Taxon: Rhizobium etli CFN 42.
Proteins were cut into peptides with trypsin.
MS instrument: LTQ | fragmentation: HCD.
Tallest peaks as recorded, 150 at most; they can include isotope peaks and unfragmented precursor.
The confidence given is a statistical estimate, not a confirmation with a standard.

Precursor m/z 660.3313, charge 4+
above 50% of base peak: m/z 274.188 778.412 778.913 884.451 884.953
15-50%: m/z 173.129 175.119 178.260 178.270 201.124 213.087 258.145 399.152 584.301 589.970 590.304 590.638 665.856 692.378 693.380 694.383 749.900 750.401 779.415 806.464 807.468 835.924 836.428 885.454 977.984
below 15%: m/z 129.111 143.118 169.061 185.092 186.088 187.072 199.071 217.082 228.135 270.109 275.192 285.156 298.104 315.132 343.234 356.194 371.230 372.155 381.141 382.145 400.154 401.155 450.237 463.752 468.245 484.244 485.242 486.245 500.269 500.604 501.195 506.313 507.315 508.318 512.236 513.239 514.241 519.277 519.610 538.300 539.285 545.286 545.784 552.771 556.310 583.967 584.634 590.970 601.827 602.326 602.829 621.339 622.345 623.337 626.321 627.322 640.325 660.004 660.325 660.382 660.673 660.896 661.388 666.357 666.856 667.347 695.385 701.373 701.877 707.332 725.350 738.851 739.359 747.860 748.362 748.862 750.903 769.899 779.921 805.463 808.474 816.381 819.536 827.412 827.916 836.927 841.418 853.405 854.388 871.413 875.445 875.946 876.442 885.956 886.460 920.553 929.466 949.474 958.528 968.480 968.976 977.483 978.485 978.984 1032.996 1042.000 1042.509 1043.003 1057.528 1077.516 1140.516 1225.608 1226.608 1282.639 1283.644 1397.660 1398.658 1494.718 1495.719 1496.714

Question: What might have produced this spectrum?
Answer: SLGLNAEGEPDGPAQLYFRPHDVR
Confidence: 0.99

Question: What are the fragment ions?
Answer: 169.06 = internal EG-H2O; 173.13 = a_2; 175.12 = y_1; 185.09 = internal PD-CO; 186.09 = internal NA; 187.07 = internal EG; 201.12 = b_2; 213.09 = internal PD; 228.14 = internal LN; 258.15 = b_3; 270.11 = internal PDG; 274.19 = y_2; 275.19 = y_2 M+1; 285.16 = internal GLN; 315.13 = internal NAE; 343.23 = a_4; 356.19 = internal GLNA; 371.23 = b_4; 372.16 = internal NAEG; 399.15 = internal GEPD; 400.15 = internal GEPD M+1; 463.75 = y_7^2; 468.25 = b_5-NH3; 500.27 = y_12^3; 500.60 = y_12^3 M+1; 519.28 = y_13^3; 519.61 = y_13^3 M+1; 538.30 = b_6-H2O; 539.29 = b_6-NH3; 545.29 = y_8^2; 545.78 = y_8^2 M+1; 556.31 = b_6; 589.97 = y_15^3; 590.30 = y_15^3 M+1; 590.64 = y_15^3 M+2; 590.97 = y_15^3 M+3; 601.83 = y_9^2; 602.33 = y_9^2 M+1; 602.83 = y_9^2 M+2; 665.86 = y_10^2; 666.36 = y_10^2 M+1; 666.86 = y_10^2 M+2; 667.35 = b_7-H2O; 701.37 = y_11^2; 701.88 = y_11^2 M+1; 725.35 = b_8-NH3; 749.90 = y_12^2; 750.40 = y_12^2 M+1; 750.90 = y_12^2 M+2; 769.90 = y_13-NH3^2; 778.41 = y_13^2; 778.91 = y_13^2 M+1; 779.42 = y_13^2 M+2; 779.92 = y_13^2 M+3; 827.41 = y_14-NH3^2; 827.92 = y_14-NH3^2 M+1; 835.92 = y_14^2; 836.43 = y_14^2 M+1; 836.93 = y_14^2 M+2; 853.41 = b_9-H2O; 854.39 = b_9-NH3; 871.41 = b_9; 875.45 = y_15-H2O^2; 875.95 = y_15-H2O^2 M+1; 876.44 = y_15-H2O^2 M+2; 884.45 = y_15^2; 884.95 = y_15^2 M+1; 885.45 = y_15^2 M+2; 885.96 = y_15^2 M+3; 977.48 = y_17^2; 977.98 = y_17^2 M+1; 978.49 = y_17^2 M+2; 978.98 = y_17^2 M+3; 1033.00 = y_18-H2O^2; 1042.00 = y_18^2; 1042.51 = y_18^2 M+1; 1043.00 = y_18^2 M+2; 1077.52 = y_19^2; 1140.52 = b_12

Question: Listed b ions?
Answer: b2, b3, b4, b6, b9 and b12.